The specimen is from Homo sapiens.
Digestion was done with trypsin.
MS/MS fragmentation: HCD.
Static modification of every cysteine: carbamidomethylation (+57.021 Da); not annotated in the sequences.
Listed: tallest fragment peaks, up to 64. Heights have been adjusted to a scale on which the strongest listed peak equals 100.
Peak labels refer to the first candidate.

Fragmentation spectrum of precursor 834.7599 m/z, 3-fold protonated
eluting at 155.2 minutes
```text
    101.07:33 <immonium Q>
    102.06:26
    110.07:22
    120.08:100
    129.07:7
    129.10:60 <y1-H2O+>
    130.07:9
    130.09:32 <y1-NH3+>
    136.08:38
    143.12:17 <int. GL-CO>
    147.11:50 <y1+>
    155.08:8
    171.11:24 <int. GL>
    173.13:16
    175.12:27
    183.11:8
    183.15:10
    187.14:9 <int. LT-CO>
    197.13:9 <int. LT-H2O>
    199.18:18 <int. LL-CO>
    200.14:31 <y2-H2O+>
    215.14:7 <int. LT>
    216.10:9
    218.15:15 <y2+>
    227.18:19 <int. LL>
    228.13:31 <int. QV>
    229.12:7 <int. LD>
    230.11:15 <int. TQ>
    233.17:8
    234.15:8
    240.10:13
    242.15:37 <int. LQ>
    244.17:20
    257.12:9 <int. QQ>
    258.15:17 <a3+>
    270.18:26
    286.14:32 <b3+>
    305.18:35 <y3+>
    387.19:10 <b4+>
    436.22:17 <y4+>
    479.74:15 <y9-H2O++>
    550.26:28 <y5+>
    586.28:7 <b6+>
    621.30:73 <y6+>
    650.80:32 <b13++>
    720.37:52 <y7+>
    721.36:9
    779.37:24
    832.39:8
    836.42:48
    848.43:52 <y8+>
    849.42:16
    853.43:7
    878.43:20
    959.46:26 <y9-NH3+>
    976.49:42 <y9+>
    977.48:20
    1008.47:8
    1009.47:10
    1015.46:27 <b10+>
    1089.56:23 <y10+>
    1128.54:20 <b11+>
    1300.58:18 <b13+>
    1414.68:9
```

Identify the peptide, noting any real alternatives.
DGLTQADKDALDGLLQQVANMSAK
Chance of being right: 0.99

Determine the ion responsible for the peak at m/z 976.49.
mz=976.49; ion=y9+; description=the last 9 residues (QQVANMSAK), charge 1+

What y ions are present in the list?
y1, y2, y3, y4, y5, y6, y7, y8, y9 and y10.

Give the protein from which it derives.
RNA polymerase II elongation factor ELL (ELL, P55199), residues 232 to 255.

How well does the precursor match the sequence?
The error is +5.9 ppm relative to the theoretical m/z of 834.7550.